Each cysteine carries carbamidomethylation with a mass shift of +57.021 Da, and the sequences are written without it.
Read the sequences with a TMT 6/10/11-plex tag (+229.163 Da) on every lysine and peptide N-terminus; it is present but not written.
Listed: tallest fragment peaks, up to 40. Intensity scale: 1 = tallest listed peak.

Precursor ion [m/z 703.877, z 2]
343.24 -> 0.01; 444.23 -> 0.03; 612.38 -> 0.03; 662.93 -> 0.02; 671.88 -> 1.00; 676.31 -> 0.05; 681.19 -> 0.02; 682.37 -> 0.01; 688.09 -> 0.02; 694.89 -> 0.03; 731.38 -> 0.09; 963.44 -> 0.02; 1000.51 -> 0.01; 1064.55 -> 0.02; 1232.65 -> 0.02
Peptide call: IAM[Oxidation]DGTEGLVR (0.90)
Mods: oxidation on M3 | Chemical formula: C56[13C]4H104N15[15N]O20S | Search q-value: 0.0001 | Precursor neutral mass: 1405.739 Da | Specificity: one end was not made by the enzyme
Explained peaks: 343.24 (b1), 444.23 (y4), 676.31 (b4), 694.89 (precursor-H2O++), 731.38 (y7), 963.44 (b7), 1232.65 (b10)

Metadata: This sample is of Rattus norvegicus origin. Sample details: strain: Han Wistar (RjHan:WI); time: 12 weeks on diet; diet: CDAA and CSAA animals mixed in one TMT plex. The peptides come from proteins digested with trypsin. These are CID spectra acquired on Orbitrap Fusion Lumos. Fragments were measured at unit resolution, so match them within 0.5 m/z.